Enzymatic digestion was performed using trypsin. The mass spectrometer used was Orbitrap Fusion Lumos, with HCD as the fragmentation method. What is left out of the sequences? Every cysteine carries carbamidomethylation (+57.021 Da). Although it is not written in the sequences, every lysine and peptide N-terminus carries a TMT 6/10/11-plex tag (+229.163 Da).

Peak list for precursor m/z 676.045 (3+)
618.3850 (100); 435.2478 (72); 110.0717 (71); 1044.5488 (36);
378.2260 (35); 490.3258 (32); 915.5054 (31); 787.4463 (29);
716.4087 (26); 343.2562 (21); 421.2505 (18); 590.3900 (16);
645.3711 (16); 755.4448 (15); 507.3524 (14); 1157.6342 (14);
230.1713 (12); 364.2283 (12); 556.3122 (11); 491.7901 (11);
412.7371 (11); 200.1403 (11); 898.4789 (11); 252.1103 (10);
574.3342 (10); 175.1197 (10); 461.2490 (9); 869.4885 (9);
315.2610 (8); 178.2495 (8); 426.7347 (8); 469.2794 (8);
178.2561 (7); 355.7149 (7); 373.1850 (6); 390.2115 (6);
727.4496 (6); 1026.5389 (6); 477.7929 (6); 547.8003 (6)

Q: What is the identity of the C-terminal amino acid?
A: It is arginine (R).

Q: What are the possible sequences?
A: IFQHNIEQAAALANTR
Certainty: near certain

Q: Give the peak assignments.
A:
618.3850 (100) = b3; 435.2478 (72) = b5^2; 110.0717 (71) = imm. H; 1044.5488 (36) = y10;
378.2260 (35) = b4^2; 490.3258 (32) = b2; 915.5054 (31) = y9; 787.4463 (29) = y8;
716.4087 (26) = y7; 343.2562 (21) = b1; 421.2505 (18) = ?; 590.3900 (16) = a3;
645.3711 (16) = y6; 755.4448 (15) = b4; 507.3524 (14) = ?; 1157.6342 (14) = y11;
230.1713 (12) = cleaved tag; 364.2283 (12) = ?; 556.3122 (11) = b7^2; 491.7901 (11) = b6^2;
412.7371 (11) = ?; 200.1403 (11) = ?; 898.4789 (11) = y9-17; 252.1103 (10) = int HN;
574.3342 (10) = y5; 175.1197 (10) = y1; 461.2490 (9) = y4; 869.4885 (9) = b5;
315.2610 (8) = a1; 178.2495 (8) = ?; 426.7347 (8) = b5-17^2; 469.2794 (8) = ?;
178.2561 (7) = ?; 355.7149 (7) = ?; 373.1850 (6) = y3-17; 390.2115 (6) = y3;
727.4496 (6) = a4; 1026.5389 (6) = y10-18; 477.7929 (6) = ?; 547.8003 (6) = b7-17^2

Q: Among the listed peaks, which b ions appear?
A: b1, b2, b3, b4, b5, b6 and b7.